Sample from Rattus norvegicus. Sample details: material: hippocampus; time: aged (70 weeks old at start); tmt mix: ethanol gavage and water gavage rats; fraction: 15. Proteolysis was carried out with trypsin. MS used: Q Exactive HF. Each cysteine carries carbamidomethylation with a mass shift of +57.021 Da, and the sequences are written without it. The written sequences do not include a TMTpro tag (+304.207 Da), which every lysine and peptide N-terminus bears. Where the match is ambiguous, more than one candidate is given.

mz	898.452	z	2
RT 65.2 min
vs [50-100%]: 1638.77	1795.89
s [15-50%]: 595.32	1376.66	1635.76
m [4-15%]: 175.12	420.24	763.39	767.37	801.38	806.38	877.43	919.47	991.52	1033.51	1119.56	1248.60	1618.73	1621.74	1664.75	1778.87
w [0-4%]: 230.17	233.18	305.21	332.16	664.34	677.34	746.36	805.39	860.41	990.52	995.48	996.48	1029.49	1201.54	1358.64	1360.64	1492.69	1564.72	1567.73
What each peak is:
  175.12 y1 +R
  763.39 y6
  877.43 y7 +N
  990.52 y8 +L
  1119.56 y9 +E
  1248.60 y10 +E
  1376.66 y11 +Q
  420.24 b1 +D
  677.34 b3 +QE
  806.38 b4 +E
  919.47 b5 +L
  1033.51 b6 +N
  746.36 y6-NH3
  860.41 y7-NH3
  1358.64 y11-H2O
  1795.89 prec
  332.16 int. PYA
  305.21 intact tag
Best hit: DQEELNPYAAWR
Certainty: near certain, 99%
Alternative assignments: none in contention
Chemical formula: C74[13C]7H119N19[15N]2O25
Share of listed intensity explained: 48%
Organism: Rattus norvegicus